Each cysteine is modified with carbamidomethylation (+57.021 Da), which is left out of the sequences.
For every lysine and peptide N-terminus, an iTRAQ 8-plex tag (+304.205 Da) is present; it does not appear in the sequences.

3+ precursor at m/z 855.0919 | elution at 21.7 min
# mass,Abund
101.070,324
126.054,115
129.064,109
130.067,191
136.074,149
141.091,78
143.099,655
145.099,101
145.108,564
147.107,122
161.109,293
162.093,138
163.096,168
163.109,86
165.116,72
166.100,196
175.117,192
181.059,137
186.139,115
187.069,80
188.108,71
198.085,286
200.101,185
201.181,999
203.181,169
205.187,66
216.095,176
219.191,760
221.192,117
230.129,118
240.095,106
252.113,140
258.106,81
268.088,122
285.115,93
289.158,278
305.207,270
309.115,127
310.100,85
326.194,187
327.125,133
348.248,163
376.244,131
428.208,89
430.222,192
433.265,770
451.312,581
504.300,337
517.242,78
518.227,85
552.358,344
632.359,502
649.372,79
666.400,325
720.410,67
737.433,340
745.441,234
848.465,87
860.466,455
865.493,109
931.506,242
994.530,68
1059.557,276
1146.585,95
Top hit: QAQLDAQSQS(ph)QEQANTK
Certainty: 90%
Other candidates: QAQLDAQS(ph)QSQEQANTK (10%)
Modified residues: phosphorylation on S10
Molecular formula: C88[13C]14H172N31[15N]2O41P
Explained intensity: 40%
Neutral mass: 2562.254 Da
Peptide ends: one end was not made by the enzyme
Ions assigned (top candidate): 101.070 imm. Q | 305.207 intact tag | 428.208 internal AQLD | 433.265 b1 | 451.312 y1 | 504.300 b2 | 552.358 y2 | 632.359 b3 | 649.372 y3-NH3 | 666.400 y3 | 720.410 y4-NH3 | 737.433 y4 | 745.441 b4 | 848.465 y5-NH3 | 860.466 b5 | 865.493 y5 | 931.506 b6 | 994.530 y6 | 1059.557 b7 | 1146.585 b8

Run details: The sample was prepared from Drosophila melanogaster. Peptides were produced with trypsin as the protease. Note that the data were acquired on Q Exactive HF with HCD fragmentation.